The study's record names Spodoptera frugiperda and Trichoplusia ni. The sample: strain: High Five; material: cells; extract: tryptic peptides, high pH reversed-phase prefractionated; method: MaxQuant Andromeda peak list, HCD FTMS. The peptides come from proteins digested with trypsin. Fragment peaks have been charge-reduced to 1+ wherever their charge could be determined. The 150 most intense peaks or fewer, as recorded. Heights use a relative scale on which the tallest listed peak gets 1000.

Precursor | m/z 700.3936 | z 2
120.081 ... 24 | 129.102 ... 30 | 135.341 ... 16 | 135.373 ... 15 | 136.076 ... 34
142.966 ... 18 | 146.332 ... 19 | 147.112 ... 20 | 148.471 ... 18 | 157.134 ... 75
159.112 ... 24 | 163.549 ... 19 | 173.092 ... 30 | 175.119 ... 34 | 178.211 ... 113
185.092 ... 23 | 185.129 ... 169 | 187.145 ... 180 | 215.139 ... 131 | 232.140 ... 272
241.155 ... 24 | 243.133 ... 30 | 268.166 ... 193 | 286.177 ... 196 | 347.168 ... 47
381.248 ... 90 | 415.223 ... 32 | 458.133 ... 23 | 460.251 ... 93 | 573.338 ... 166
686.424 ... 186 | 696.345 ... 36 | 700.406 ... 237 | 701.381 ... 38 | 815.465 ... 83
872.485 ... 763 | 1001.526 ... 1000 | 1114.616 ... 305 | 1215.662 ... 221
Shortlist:
#1 LATIEGEIIIDGR, probability 0.99
PTMs: none
Precursor mass error: +0.6 ppm
Matched intensity: 85%
Bond coverage: 11 of 12
Assigned peaks: a2 (157.134) | int AT (173.092) | y1 (175.119) | b2 (185.129) | int TI-CO (187.145) | int TI (215.139) | y2 (232.140) | int IE (243.133) | b3-H2O (268.166) | b3 (286.177) | y3 (347.168) | b4-H2O (381.248) | y4 (460.251) | y5 (573.338) | y6 (686.424) | y7 (815.465) | y8 (872.485) | y9 (1001.526) | y10 (1114.616) | y11 (1215.662)